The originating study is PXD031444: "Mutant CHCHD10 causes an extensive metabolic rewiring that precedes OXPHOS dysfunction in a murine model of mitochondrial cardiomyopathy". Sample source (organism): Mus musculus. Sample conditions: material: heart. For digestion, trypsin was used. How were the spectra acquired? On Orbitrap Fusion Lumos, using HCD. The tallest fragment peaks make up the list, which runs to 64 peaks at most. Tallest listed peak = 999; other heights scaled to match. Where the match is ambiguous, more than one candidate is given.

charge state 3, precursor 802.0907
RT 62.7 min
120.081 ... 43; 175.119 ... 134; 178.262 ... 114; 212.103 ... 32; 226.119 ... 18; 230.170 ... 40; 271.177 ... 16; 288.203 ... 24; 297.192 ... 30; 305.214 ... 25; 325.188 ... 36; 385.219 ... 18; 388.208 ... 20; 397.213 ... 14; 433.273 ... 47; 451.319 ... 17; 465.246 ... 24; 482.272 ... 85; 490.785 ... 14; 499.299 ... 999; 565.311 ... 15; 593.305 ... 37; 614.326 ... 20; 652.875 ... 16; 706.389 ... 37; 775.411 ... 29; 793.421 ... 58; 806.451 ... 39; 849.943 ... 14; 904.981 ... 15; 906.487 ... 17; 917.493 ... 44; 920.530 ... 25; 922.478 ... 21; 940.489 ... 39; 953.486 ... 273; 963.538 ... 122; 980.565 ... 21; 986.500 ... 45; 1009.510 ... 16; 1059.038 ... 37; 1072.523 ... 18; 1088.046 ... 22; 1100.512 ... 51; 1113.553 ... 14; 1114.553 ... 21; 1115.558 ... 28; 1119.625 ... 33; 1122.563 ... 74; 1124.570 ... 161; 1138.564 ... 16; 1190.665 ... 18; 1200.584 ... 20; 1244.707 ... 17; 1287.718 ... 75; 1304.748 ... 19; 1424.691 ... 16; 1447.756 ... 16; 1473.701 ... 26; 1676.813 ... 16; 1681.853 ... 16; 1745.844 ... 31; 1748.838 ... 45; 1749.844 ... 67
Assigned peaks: 120.081 immonium F | 175.119 y1 | 212.103 int(PN) | 226.119 int(PAG) | 271.177 y2-NH3 | 288.203 y2 | 305.214 tag ion | 325.188 int(PNI) | 385.219 y3-NH3 | 433.273 b1 | 482.272 y4-NH3 | 490.785 y8++ | 499.299 y4 | 565.311 a2 | 593.305 b2 | 614.326 y5 | 652.875 y12++ | 706.389 b3 | 775.411 b4-H2O | 793.421 b4 | 849.943 y15++ | 906.487 y16++ | 922.478 b5-H2O | 940.489 b5 | 953.486 b14++ | 963.538 y8-NH3 | 980.565 y8 | 986.500 y17++ | 1059.038 b16++ | 1072.523 a6 | 1100.512 b6 | 1119.625 y10-NH3 | 1190.665 y11-NH3 | 1287.718 y12-NH3 | 1304.748 y12 | 1424.691 b10 | 1447.756 y13-NH3 | 1681.853 y15-NH3
ID: [TMTpro]-QC[Carbamidomethyl]LSFC[Carbamidomethyl]PAGVPIRDPNIR
ID confidence: 0.99
Modifications: a TMTpro tag on the N-terminus, carbamidomethylation on C2 and carbamidomethylation on C6; Error: +1.1 ppm; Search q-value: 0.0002; Protein's organism: Mus musculus; Measured neutral mass: 2403.250 Da